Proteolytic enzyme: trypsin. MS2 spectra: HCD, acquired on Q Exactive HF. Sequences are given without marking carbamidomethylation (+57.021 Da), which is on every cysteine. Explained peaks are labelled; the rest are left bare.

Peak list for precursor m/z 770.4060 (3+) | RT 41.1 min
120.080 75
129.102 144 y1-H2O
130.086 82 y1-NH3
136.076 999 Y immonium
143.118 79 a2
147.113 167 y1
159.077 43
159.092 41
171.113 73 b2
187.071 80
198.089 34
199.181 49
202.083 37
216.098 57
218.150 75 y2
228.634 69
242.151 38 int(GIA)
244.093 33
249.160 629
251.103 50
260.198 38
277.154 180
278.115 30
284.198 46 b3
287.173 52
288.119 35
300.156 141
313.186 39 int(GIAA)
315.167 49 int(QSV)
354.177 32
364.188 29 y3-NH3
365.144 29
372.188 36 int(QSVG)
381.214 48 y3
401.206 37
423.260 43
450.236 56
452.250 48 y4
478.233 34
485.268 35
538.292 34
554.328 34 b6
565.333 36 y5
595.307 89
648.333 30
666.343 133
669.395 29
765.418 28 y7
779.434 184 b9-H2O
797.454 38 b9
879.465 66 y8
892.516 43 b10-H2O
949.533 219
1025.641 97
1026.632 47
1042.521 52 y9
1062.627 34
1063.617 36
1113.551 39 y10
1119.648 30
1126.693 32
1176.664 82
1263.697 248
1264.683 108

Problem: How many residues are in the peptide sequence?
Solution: Its length is 23 residues.

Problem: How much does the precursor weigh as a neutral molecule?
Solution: Computed: 2308.196 Da. Method: (m/z − 1.00728) × 3.

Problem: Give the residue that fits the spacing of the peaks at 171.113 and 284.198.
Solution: It works out to 113.085, which fits leucine or isoleucine (L/I) (residue mass 113.084).

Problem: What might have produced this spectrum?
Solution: LGIAAQSVGLSQAAYNEALAYAK
Probability: 99%
Alternatives: n/a
Probable second peptide in the scan: IYSGGLGILAGDYLK, charge 2, m/z 770.43; its peaks: 260.20 (y2) | 277.15 (b2) | 423.26 (y3) | 478.23 (b5) | 595.31 (y5) | 648.33 (b7) | 666.34 (y6) | 949.53 (y9) | 1062.63 (y10) | 1119.65 (y11) | 1176.66 (y12) | 1263.70 (y13)